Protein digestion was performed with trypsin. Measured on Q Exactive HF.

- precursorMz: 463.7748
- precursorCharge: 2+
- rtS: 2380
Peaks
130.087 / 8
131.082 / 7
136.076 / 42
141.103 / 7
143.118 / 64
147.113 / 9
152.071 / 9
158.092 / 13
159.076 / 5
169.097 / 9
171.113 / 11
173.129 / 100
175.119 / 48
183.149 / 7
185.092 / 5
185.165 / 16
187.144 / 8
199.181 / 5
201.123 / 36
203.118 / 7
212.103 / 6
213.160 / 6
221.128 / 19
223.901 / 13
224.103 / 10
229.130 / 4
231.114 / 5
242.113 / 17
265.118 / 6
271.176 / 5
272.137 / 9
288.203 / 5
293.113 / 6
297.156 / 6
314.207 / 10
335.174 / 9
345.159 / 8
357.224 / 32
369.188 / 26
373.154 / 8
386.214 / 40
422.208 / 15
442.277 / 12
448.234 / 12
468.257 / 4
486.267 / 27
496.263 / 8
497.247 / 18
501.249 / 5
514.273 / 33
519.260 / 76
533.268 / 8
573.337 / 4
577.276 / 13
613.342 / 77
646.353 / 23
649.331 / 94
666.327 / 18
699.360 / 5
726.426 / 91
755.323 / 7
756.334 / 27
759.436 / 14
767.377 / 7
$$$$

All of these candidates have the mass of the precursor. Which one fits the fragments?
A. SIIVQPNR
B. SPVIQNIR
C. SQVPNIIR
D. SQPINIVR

Answer: A

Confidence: 0.99
Marked peaks:
- 158.092: y1-NH3+
- 173.129: a2+
- 175.119: y1+
- 201.123: b2+
- 272.137: y2-NH3+
- 314.207: b3+
- 369.188: y3-NH3+
- 386.214: y3+
- 496.263: y4-H2O+
- 497.247: y4-NH3+
- 514.273: y4+
- 613.342: y5+
- 726.426: y6+